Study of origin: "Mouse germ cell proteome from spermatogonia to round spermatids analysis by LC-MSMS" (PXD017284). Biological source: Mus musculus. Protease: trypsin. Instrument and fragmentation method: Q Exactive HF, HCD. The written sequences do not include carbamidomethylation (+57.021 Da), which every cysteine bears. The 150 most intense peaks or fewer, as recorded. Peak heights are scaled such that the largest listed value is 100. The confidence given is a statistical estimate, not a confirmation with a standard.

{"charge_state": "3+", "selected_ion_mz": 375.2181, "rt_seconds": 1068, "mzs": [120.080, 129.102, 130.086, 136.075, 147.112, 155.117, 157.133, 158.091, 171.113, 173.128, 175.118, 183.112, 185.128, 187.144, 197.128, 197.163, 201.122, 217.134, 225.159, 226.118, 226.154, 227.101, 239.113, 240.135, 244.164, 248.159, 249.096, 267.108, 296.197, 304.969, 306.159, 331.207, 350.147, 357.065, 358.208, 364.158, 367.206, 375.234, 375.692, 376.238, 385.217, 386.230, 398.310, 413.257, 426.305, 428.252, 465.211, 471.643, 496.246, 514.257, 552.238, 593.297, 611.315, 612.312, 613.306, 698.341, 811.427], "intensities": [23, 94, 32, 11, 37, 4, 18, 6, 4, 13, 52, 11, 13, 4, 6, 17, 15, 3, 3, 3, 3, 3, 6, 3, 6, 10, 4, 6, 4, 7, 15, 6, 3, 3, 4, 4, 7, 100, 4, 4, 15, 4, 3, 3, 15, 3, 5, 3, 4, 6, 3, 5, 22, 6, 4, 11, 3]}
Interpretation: KLALSPEHTK - high
Monoisotopic mass: 1122.6397 Da
Mass error: -6.4 ppm
Matched intensity: 42%
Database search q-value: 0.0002
From protein: Neutrophil cytosol factor 2 (Ncf2, O70145)
Residues: 381-390
Species: Mus musculus
Fragment matches: 129.102 (y1-H2O), 130.086 (y1-NH3), 147.112 (y1), 225.159 (b2-NH3), 248.159 (y2), 296.197 (b3-NH3), 306.159 (y5++), 364.158 (int(PEH)), 367.206 (y3-H2O), 385.217 (y3), 398.310 (a4), 426.305 (b4), 496.246 (y4-H2O), 514.257 (y4), 593.297 (y5-H2O), 611.315 (y5), 698.341 (y6), 811.427 (y7)